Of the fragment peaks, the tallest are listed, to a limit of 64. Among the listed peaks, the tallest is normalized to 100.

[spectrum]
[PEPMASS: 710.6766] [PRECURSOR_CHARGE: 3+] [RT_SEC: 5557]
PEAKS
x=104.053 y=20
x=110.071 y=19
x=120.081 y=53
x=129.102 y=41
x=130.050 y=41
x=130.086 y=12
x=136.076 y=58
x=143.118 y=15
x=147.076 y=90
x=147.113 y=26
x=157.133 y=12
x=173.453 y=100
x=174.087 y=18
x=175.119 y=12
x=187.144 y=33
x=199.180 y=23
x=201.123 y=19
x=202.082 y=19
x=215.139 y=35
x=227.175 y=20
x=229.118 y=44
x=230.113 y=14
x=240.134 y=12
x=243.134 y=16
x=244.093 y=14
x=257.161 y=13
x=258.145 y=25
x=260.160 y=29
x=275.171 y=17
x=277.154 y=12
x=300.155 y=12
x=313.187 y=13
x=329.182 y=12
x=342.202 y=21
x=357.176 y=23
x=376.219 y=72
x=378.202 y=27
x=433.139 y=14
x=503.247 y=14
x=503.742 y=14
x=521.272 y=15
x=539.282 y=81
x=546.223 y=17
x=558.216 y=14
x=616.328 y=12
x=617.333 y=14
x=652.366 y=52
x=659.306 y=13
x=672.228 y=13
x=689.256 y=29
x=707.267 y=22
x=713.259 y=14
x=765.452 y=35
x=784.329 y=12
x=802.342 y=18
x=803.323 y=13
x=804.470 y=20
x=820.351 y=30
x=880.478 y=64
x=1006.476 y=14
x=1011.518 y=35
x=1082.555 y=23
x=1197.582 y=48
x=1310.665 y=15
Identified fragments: 147.113 y(1); 275.171 y(2); 376.219 y(3); 539.282 y(4); 652.366 y(5); 765.452 y(6); 880.478 y(7); 1011.518 y(8); 1082.555 y(9); 1197.582 y(10); 1310.665 y(11); 202.082 b(2); 707.267 b(7); 820.351 b(8); 129.102 y(1)-H2O; 130.086 y(1)-NH3; 257.161 y(2)-H2O; 258.145 y(2)-NH3; 521.272 y(4)-H2O; 558.216 b(6)-H2O; 689.256 b(7)-H2O; 802.342 b(8)-H2O; 803.323 b(8)-NH3; 174.087 a(2); 199.180 internal-II-CO; 201.123 internal-ID-CO; 227.175 internal-II; 229.118 internal-ID; 230.113 internal-TQ; 277.154 internal-LY; 300.155 internal-IDA; 342.202 internal-IID; 378.202 internal-LYT; 433.139 internal-DAMD; 104.053 M immonium; 136.076 Y immonium
Sequence: NSTDASMIIDAMDLLYTQK
ID confidence: very high, 99%
Modifications: none
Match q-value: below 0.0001
Organism: Sulfurospirillum multivorans
Observed mass: 2129.008 Da
Stretches of unproven order: N1-S2, T3-M7

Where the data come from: Species in the dataset: Sulfurospirillum multivorans and Sulfurospirillum cavolei NBRC 109482. Proteomics of Sulfurospirillum multivorans and Sulfurospirillum cavolei to study fermentative hydrogen production. Cells were grown on pyruvate alone (fermentation) or pyruvate with fumarate as electron acceptor (respiration), and their proteomes were compared to identify the hydrogenase and enzymes involved in fermentation. Sample details: material: cells; extract: crude extract, short SDS gel cleanup. For digestion, trypsin was used. Instrument: Orbitrap Fusion, HCD.